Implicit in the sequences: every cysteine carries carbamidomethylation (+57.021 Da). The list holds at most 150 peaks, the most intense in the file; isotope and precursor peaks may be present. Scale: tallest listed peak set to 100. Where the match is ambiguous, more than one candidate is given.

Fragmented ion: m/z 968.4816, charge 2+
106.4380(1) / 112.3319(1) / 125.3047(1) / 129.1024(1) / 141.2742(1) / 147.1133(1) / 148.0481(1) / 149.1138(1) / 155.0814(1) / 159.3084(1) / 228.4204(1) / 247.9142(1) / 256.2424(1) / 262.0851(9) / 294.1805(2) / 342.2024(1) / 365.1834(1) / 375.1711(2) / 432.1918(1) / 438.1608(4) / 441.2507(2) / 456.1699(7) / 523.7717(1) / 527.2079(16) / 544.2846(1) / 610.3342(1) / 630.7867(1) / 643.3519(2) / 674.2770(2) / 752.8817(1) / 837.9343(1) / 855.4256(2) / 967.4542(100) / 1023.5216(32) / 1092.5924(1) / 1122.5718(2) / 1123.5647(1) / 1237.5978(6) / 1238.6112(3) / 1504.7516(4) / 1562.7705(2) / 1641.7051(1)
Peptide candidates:
* NM[+15.9949]IGPGIDVPAPDVNTGPR, very strong, 99%
PTMs: oxidation on M2; Molecular formula: C82H134N24O28S; Calculated monoisotopic mass: 1934.9520 Da; Error: -1.7 ppm; Intensity explained: 30%; Bonds covered: 9 of 18; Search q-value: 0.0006; Protein: Glutamate dehydrogenase (bb8, Q9VCN3); Location: 192-210; Species: Drosophila melanogaster
Peak identities: 155.0814 [int. GP], 262.0851 [b2], 375.1711 [b3], 432.1918 [b4], 544.2846 [y5], 643.3519 [y6], 752.8817 [y15²⁺], 837.9343 [y17²⁺], 855.4256 [y8], 1023.5216 [y10], 1122.5718 [y11], 1237.5978 [y12], 1238.6112 [y12 iso1], 1504.7516 [y15]

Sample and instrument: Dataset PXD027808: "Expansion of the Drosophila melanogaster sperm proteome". Taxonomy: Drosophila melanogaster. The sample: strain: w1118; material: sperm from seminal vesicles; time: 7 days old; medium: cornmeal medium. Digest: trypsin. Data were collected on Q Exactive.